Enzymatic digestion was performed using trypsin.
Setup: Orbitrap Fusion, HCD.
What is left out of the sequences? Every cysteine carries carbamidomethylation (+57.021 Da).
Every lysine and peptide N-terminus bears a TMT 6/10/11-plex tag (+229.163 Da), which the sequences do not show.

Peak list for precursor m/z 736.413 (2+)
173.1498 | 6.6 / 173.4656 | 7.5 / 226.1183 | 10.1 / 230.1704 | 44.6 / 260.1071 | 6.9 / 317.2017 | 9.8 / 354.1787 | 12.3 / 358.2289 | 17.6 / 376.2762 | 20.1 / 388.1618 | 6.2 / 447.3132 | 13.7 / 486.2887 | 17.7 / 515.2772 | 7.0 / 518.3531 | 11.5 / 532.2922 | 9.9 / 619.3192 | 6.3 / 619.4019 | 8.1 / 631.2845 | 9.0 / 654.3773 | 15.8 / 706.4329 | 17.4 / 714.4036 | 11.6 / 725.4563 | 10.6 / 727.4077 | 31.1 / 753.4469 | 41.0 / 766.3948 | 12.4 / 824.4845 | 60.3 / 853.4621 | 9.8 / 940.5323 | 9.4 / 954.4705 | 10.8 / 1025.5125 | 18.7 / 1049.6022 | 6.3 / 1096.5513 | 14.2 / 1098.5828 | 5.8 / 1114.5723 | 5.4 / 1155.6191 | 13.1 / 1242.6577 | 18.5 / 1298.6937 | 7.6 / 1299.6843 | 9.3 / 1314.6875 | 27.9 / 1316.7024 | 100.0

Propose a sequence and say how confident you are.
SGGTSFSTAAK
Reliability: very strong

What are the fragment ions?
230.17 = whole tag | 727.41 = prec-H2O++ | 376.28 = y1 | 1025.51 = b9 | 706.43 = y5 | 1096.55 = b10 | 447.31 = y2 | 1155.62 = y10 | 766.39 = b6 | 518.35 = y3 | 954.47 = b8 | 532.29 = b4 | 317.20 = b1 | 940.53 = y7 | 619.40 = y4 | 619.32 = b5 | 1098.58 = y9